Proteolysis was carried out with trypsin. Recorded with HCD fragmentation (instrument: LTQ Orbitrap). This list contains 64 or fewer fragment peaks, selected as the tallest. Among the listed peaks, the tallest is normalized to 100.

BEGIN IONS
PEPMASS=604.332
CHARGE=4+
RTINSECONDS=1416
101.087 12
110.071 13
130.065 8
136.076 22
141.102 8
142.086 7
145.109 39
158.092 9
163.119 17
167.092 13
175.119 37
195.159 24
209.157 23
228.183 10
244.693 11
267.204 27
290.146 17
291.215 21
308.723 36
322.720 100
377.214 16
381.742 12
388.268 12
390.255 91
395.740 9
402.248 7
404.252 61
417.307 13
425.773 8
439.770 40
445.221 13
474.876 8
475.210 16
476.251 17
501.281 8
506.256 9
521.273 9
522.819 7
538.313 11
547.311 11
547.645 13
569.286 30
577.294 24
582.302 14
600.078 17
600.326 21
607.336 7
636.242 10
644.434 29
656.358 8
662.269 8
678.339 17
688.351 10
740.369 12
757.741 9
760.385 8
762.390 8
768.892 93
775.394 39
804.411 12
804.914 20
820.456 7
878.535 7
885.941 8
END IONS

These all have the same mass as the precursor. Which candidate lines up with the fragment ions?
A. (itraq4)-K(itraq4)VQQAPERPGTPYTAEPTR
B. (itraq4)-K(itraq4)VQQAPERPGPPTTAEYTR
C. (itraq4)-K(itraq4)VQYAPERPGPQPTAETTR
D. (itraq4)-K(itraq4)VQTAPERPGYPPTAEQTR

(C)
A count of matched b and y ions gives 6 for A, 7 for B, 18 for C and 7 for D.

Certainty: 0.99
Peaks accounted for: y1 at 175.119 | y3 at 377.214 | y4 at 506.256 | y5 at 577.294 | y6 at 678.339 | y7 at 775.394 | y14^2+ at 768.892 | y15^2+ at 804.411 | y16^2+ at 885.941 | b1 at 417.307 | b1^2+ at 209.157 | b3 at 644.434 | b3^2+ at 322.720 | b4^2+ at 404.252 | b5 at 878.535 | b5^2+ at 439.770 | b12^2+ at 820.456 | b12^3+ at 547.311 | y1-17 at 158.092 | y11-17^2+ at 569.286 | y14-17^2+ at 760.385 | b4-17^2+ at 395.740 | precursor-17^4+ at 600.078 | imm. Y at 136.076 | whole tag at 145.109 | b12^3+ isotope at 547.645 | precursor-17^4+ isotope at 600.326 | y15^2+ isotope at 804.914